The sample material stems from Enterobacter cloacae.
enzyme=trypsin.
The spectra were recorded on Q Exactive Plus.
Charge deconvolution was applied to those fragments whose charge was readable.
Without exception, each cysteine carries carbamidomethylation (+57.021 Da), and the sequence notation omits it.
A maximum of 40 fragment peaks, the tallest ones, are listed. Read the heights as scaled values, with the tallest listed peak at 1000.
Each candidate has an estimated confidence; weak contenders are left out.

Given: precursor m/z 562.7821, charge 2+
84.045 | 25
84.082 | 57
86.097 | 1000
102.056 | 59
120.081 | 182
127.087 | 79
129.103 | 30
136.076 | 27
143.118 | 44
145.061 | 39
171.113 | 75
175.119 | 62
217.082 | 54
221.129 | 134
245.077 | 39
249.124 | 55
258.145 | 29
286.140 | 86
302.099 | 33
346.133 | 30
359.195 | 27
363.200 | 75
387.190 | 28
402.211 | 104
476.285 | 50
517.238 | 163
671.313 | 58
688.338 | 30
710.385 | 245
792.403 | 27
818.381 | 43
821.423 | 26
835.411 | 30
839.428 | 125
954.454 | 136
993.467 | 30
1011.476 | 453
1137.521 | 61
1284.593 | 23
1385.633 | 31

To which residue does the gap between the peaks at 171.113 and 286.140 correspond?
A difference of 115.027 is observed; it matches aspartate (D), residue mass 115.027.

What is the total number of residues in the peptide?
Residues: 10.

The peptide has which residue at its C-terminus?
That is arginine (R).

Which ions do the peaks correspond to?
175.119: y1 +R | 363.200: y3 +TS | 476.285: y4 +I | 710.385: y6 +FS | 839.428: y7 +E | 954.454: y8 +D | 1011.476: y9 +G | 171.113: b2 +IG | 286.140: b3 +D | 821.423: y7-H2O | 993.467: y9-H2O | 143.118: a2 | 258.145: a3 | 217.082: internal-DE-CO | 245.077: internal-DE | 302.099: internal-GDE | 84.045: imm. E-H2O | 86.097: imm. L/I | 102.056: imm. E | 120.081: imm. F

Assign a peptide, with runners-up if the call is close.
IGDEFSITSR
Confidence: 99%